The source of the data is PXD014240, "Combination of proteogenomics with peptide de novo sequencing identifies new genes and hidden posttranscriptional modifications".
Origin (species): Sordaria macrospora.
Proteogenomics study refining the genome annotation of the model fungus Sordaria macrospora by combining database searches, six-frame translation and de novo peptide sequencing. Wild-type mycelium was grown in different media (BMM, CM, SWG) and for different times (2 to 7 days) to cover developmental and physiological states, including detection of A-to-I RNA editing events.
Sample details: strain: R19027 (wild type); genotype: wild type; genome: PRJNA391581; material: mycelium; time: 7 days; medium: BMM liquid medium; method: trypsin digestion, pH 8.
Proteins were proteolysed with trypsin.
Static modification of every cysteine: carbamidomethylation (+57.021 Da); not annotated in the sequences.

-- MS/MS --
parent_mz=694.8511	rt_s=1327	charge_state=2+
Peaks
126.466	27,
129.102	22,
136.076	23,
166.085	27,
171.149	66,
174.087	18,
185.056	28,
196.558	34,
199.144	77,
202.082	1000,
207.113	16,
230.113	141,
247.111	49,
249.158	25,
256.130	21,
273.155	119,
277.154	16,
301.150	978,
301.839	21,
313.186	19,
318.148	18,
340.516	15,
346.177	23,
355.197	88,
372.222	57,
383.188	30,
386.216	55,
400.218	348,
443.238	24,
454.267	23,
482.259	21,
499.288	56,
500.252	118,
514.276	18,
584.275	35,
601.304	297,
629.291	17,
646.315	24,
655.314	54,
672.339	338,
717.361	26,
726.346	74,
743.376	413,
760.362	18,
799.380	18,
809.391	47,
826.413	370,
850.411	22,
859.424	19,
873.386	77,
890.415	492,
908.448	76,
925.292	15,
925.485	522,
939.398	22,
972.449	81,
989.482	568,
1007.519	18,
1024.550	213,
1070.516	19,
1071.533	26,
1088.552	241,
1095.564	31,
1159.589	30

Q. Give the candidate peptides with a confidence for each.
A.
1. SNVVVM(ox)AATNRPN | near certain, 99%

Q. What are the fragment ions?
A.
internal VV-CO: 171.149
a2: 174.087
b2-NH3: 185.056
internal VV: 199.144
b2: 202.082
y2: 230.113
internal VM(ox): 247.111
a3: 273.155
b3: 301.150
internal NVV: 313.186
internal VM(ox)A: 318.148
internal VVM(ox): 346.177
a4: 372.222
b4-NH3: 383.188
y3: 386.216
b4: 400.218
internal ATNR: 443.238
b5-NH3: 482.259
b5: 499.288
y4: 500.252
y5-NH3: 584.275
y5: 601.304
b6-NH3: 629.291
b6: 646.315
y6-NH3: 655.314
y6: 672.339
b7: 717.361
y7-NH3: 726.346
y7: 743.376
y8-CH4SO: 826.413
y8-NH3: 873.386
y8: 890.415
y9-CH4SO: 925.485
y9-NH3: 972.449
y9: 989.482
y10-CH4SO: 1024.550
y10-NH3: 1071.533
y10: 1088.552
b11: 1159.589

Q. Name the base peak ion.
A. Assignment for m/z 202.082: b2, i.e. the first 2 residues (SN), charge 1+.